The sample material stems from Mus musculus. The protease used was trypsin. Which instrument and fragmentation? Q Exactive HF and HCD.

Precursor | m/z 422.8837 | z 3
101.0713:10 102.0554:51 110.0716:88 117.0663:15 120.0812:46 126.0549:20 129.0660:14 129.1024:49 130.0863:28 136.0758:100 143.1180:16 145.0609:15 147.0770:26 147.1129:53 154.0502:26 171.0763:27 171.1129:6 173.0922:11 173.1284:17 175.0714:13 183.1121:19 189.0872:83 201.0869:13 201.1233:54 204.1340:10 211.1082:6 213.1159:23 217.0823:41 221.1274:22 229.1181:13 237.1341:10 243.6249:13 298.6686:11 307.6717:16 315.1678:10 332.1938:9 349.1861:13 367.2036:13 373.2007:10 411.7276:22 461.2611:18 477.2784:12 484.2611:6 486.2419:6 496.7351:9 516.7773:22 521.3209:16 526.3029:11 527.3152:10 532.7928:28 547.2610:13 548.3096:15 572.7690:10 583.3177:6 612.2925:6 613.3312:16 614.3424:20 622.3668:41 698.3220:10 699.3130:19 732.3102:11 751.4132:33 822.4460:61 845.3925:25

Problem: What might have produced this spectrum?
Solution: SEEVAETFRAK
Certainty: secure
Other contenders: none close

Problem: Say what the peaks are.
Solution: 102.0554 = immonium E | 120.0812 = immonium F | 129.1024 = y1-H2O | 130.0863 = y1-NH3 | 147.1129 = y1 | 189.0872 = a2 | 201.1233 = y2-NH3 | 217.0823 = b2 | 367.2036 = y6-H2O++ | 411.7276 = y7++ | 461.2611 = y8++ | 516.7773 = y9-H2O++ | 521.3209 = y4 | 622.3668 = y5 | 751.4132 = y6 | 822.4460 = y7

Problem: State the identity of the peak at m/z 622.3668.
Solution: That's y5 at m/z 622.3668, in other words the last 5 residues (TFRAK), charge 1+.

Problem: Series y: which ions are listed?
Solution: y1, y4, y5, y6, y7 and y8.

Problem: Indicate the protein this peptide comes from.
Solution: Branched-chain-amino-acid aminotransferase, cytosolic (Bcat1, P24288), residues 18 to 28.

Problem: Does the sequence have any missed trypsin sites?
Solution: 1, located after R9.